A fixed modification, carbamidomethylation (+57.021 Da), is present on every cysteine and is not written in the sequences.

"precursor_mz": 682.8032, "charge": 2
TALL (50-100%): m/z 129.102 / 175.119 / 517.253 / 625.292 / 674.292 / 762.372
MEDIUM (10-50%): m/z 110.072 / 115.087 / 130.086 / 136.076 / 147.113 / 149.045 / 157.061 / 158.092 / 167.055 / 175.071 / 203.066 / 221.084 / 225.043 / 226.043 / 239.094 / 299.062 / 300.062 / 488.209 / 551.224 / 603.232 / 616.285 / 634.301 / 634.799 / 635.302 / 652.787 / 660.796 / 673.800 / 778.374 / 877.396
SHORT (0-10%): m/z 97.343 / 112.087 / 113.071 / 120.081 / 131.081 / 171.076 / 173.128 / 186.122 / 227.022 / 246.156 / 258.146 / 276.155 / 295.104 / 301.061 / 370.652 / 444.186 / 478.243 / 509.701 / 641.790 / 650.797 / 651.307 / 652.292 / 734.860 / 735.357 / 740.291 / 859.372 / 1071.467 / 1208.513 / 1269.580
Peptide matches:
  DTDRDHFMTAR (very high, 99%)
Modifications: none | Elemental formula: C55H85N19O20S | Calculated mass: 1363.5939 Da | Matched intensity: 48% | Bonds covered: 9 of 10 | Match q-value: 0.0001 | Precursor neutral mass: 1363.592 Da | Residues whose order the peaks leave open: T2-D3
Assigned peaks:
| m/z | ion |
|---|---|
| 175.119 | y1 |
| 246.156 | y2 |
| 478.243 | y4 |
| 762.372 | y6 |
| 877.396 | y7 |
| 517.253 | y8++ |
| 625.292 | y10++ |
| 488.209 | b4 |
| 603.232 | b5 |
| 740.291 | b6 |
| 370.652 | b6++ |
| 444.186 | b7++ |
| 509.701 | b8++ |
| 158.092 | y1-NH3 |
| 616.285 | y10-H2O++ |
| 551.224 | b9-H2O++ |
| 673.800 | precursor-H2O++ |
| 674.292 | precursor-NH3++ |
| 110.072 | H immonium |
| 112.087 | R-NH3 immonium |
| 120.081 | F immonium |

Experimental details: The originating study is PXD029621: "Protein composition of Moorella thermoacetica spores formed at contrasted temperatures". Derived from Moorella thermoacetica ATCC 39073. Conditions of this sample: strain: ATCC 39073; material: spores; treatment: sporulation at 55 °C; medium: meat liver agar; extract: total spore protein extract. Protein cleavage by trypsin. Spectra from Exactive Plus, fragmentation method HCD.